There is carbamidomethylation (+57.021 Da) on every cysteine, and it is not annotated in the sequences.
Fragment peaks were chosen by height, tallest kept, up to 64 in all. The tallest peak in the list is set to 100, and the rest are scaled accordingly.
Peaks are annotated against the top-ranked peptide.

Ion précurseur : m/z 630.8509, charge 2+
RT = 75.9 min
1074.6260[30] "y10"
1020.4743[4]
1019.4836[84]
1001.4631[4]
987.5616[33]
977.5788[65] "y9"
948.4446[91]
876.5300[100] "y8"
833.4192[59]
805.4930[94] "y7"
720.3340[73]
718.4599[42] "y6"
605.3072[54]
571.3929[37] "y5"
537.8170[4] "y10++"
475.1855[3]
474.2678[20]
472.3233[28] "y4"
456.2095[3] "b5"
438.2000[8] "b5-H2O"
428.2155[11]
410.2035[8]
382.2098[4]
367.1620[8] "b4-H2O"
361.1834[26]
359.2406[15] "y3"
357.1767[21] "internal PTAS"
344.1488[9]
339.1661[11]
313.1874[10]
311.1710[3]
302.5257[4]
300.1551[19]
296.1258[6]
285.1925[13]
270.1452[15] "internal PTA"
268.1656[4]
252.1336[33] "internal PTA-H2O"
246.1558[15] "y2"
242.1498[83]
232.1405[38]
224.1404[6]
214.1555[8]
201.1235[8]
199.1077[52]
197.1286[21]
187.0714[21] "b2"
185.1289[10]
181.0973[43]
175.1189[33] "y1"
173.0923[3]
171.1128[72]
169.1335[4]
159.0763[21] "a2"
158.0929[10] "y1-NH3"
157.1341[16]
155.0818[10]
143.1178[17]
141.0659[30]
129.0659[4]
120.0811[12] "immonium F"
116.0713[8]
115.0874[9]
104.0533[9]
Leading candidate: ADPTASFVLIAR [99%]
PTMs: none
Error: -0.1 ppm
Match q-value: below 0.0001
Measured neutral mass: 1259.687 Da
Order not shown by the fragments: A1-D2
Further peaks fit a co-eluting peptide: AGLADLDMIEGR (2+), giving b2 129.0659, y2 232.1405, b3 242.1498, b4 313.1874, y3 361.1834, b5 428.2155, y4 474.2678, y5 605.3072, y6 720.3340, y7 833.4192, y8 948.4446, y9 1019.4836

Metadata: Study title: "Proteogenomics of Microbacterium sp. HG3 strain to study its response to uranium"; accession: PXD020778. This sample is of Microbacterium sp. origin. Protein cleavage by trypsin. What were the spectra measured on? Q Exactive HF.